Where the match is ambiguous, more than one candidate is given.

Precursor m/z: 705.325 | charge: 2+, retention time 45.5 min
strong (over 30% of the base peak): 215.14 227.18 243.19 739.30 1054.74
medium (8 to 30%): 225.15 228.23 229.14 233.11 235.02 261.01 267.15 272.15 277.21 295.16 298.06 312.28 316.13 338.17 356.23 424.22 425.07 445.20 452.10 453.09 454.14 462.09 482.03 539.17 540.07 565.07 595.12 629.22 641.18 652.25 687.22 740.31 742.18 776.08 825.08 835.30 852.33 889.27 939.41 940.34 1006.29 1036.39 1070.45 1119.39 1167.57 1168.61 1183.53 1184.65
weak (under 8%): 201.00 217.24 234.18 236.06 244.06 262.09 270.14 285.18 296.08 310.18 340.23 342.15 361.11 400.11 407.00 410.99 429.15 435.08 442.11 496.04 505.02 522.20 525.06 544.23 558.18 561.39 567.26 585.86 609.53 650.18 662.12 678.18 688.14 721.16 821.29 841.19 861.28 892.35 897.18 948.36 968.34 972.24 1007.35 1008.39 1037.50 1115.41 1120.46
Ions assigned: b2 = 227.18, y2 = 295.16, y8 = 1070.45, y9 = 1183.53, y9+i = 1184.65, a3 = 312.28, y3-H2O = 424.22, y2-H2O = 277.21, y3 = 442.11, b3 = 340.23, b9 = 1115.41
Top candidate: ILINDDHM(+15.99)FFE
Confidence: 0.99
Monoisotopic mass: 1408.6333 Da
Share of listed intensity explained: 18%
Bonds covered: 4 of 10
Protein match: 2',3'-cyclic-nucleotide 2'-phosphodiesterase (ymdB, O31775)
Protein positions: 254-264
Taxon: Bacillus subtilis
Observed mass: 1408.635 Da
Order taken from the database: N4-M8, F10-E11

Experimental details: Sampled organism(s): Bacillus subtilis subsp. subtilis NCIB 3610 = ATCC 6051 = DSM 10. The digest was prepared with trypsin. How were the ions fragmented? By HCD. Low-resolution MS/MS; allow 0.5 m/z on fragment masses.